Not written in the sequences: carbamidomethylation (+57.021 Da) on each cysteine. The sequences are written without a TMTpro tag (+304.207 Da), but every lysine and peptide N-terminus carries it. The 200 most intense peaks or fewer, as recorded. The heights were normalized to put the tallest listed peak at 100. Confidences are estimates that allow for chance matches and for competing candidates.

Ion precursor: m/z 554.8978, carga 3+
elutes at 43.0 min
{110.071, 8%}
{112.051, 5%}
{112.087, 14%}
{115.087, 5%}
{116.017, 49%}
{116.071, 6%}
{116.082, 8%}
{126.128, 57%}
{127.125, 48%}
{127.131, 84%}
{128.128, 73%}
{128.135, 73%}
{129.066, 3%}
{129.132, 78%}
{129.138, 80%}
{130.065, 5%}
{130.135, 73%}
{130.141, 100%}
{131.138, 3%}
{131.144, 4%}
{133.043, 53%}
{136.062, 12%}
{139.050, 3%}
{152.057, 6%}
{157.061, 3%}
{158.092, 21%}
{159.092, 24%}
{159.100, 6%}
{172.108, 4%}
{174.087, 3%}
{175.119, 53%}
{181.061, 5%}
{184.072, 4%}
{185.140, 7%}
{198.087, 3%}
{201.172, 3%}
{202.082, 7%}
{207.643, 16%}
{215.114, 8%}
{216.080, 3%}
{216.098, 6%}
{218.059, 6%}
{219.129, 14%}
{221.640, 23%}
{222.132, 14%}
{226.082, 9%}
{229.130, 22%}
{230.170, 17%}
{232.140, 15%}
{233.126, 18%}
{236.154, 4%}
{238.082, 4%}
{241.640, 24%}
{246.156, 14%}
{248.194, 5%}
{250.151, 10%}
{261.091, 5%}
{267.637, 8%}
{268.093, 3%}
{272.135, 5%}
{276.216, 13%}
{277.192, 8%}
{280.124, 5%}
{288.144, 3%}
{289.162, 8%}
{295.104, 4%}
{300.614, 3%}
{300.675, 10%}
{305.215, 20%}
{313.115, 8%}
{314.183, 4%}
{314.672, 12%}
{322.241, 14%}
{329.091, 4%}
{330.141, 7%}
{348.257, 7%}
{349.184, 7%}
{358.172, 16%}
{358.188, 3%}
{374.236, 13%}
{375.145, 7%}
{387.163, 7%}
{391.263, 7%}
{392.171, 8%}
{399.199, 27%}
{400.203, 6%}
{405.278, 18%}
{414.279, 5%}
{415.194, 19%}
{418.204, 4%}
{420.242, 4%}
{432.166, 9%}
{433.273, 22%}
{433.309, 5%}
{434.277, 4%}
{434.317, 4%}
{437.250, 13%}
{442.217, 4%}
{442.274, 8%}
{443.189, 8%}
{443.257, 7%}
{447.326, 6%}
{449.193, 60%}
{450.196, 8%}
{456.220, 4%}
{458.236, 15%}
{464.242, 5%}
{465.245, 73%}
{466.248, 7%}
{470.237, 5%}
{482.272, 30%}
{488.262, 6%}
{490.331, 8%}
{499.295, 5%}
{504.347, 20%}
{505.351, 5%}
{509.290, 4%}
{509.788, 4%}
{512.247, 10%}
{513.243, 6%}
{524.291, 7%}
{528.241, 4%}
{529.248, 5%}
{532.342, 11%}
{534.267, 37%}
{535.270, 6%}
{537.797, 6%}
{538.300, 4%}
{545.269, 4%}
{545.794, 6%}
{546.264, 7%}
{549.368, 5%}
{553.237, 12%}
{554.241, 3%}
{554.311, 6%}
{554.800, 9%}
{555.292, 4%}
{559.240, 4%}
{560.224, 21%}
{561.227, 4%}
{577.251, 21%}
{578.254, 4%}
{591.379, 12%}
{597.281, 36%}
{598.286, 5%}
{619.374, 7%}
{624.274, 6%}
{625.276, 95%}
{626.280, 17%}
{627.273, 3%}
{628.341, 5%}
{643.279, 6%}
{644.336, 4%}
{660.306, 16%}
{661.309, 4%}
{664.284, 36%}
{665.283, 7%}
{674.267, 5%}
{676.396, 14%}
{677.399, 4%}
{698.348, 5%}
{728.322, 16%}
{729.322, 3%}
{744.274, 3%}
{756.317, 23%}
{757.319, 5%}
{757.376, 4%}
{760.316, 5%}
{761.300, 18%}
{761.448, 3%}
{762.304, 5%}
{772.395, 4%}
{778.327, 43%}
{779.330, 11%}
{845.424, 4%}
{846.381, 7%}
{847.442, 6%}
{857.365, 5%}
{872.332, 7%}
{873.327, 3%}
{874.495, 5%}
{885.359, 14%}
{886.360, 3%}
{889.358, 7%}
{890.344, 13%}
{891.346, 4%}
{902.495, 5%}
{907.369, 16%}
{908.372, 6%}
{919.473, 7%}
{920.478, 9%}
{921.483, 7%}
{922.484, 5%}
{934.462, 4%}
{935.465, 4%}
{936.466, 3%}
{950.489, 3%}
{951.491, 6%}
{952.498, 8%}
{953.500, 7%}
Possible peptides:
- CCMENSQGCGR | almost certain, 99%
Modified residues: only the fixed ones | Molecular formula: C55[13C]7H104N20[15N]2O23S4 | Intensity explained: 57% | Cleavages seen: 10 of 10 | From protein: Tetraspanin-9 (TSPAN9, O75954) | Neutral mass: 1661.672 Da
Interpreted peaks:
ion	m/z
imm R-17	112.087
reporter	126.128
reporter	127.125
reporter	127.131
reporter	128.128
reporter	128.135
reporter	129.132
reporter	129.138
reporter	130.135
reporter	130.141
reporter	131.138
reporter	131.144
imm C(cam)	133.043
y1-17	158.092
int NS-28	174.087
y1	175.119
int NS-18	184.072
int SQ-18	198.087
int NS	202.082
y2-17	215.114
int SQ	216.098
int GC	218.059
y2	232.140
int ME	261.091
whole tag	305.215
int NSQ	330.141
y3-17	375.145
int NSQG	387.163
y3	392.171
y4-17	432.166
a1	437.250
y4	449.193
y4 13C	450.196
b1	465.245
b1 13C	466.248
y5-17	560.224
y5-17 13C	561.227
y5	577.251
y5 13C	578.254
a2	597.281
a2 13C	598.286
b2	625.276
b2 13C	626.280
y6	664.284
y6 13C	665.283
a3	728.322
a3 13C	729.322
b3	756.317
b3 13C	757.319
y7-18	760.316
y7-17	761.300
y7-17 13C	762.304
y7	778.327
y7 13C	779.330
a4	857.365
b4	885.359
b4 13C	886.360
y8-18	889.358
y8-17	890.344
y8-17 13C	891.346
y8	907.369
y8 13C	908.372
Probable co-eluting peptide: HGESTWNQENR/3 at m/z 554.60, with y2 289.162, y3 418.204, b2 499.295, y4 546.264, b3 628.341, y5 660.306, y6 846.381

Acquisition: The sample comes from Homo sapiens. Proteins were proteolysed with trypsin. MS2 spectra: HCD, acquired on Orbitrap Exploris 480.